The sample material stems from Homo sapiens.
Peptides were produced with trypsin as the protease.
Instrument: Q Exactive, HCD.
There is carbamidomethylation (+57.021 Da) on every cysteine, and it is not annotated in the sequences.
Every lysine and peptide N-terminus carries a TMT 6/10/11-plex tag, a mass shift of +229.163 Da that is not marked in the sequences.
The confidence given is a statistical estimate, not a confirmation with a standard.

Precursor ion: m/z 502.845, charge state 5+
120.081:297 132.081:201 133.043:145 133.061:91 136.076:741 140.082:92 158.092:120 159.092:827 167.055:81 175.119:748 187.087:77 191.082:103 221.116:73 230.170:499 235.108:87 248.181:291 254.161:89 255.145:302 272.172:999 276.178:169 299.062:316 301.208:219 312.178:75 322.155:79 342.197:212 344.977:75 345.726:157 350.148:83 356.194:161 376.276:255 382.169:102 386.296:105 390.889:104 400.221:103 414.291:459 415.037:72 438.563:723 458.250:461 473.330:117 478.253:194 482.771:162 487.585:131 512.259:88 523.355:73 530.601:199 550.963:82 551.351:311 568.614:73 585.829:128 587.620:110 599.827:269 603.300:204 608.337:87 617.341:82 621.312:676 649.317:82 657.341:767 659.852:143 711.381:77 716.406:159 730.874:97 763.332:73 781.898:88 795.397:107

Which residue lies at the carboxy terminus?
It is arginine (R).

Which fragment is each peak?
imm(F): 120.081
imm(C(cam)): 133.043
imm(Y): 136.076
y1-NH3: 158.092
imm(W): 159.092
y1: 175.119
y3-NH3 2+: 221.116
cleaved tag: 230.170
y2-H2O: 254.161
y2-NH3: 255.145
y2: 272.172
b3 2+: 276.178
b1: 301.208
int. YW-CO: 322.155
int. YW: 350.148
b4 2+: 356.194
a2: 386.296
b8 3+: 400.221
b2: 414.291
b9 3+: 438.563
y3: 458.250
b6 2+: 482.771
b10 3+: 487.585
a3: 523.355
b11 3+: 530.601
b3: 551.351
b12 3+: 568.614
b13 3+: 587.620
b8 2+: 599.827
y4-H2O: 603.300
y4: 621.312
b9 2+: 657.341
b4: 711.381
b10 2+: 730.874
b11 2+: 795.397

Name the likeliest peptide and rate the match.
AIHCPRPHDFENGEYWPR
Est. probability: 99%

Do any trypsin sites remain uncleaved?
No missed sites.

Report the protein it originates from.
Complement factor B (CFB, P00751), residues 100 to 117.